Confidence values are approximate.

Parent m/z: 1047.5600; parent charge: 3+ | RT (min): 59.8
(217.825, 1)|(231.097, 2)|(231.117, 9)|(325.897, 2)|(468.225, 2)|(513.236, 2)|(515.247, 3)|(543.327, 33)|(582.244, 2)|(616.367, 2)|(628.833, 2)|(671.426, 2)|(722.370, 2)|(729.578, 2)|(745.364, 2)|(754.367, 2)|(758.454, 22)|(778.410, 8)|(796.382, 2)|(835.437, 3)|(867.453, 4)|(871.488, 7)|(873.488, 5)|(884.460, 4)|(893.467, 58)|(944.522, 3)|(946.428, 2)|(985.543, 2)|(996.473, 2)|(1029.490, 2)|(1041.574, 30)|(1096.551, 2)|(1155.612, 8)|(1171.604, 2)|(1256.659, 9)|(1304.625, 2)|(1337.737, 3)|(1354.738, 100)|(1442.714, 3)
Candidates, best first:
1) VWEGLNVVKTGRVM[+15.9949]LGETNPADSKPGTIR: 90%
PTMs: oxidation on M14
Monoisotopic mass: 3139.6448 Da
Mass error: +4.2 ppm
Matched intensity: 64%
Cleavages seen: 10 of 28
Observed mass: 3139.658 Da
Order taken from the database: V1-M14, G16-E17, P25-R29
Fragment annotation: y5 543.327; y6 671.426; y7 758.454; y8 873.488; y9 944.522; y10 1041.574; y11 1155.612; y12 1256.659; y12^2 628.833; y14 1442.714; y15^2 778.410; y26-H2O^2 1354.738; ET internal 231.097

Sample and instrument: This one is from Homo sapiens. The sample: material: colon mucosa biopsy (sigmoid); clinical group: healthy control; method: nanoLC C18, Q Exactive Plus, positive DDA, label-free. Fragmentation was carried out by HCD.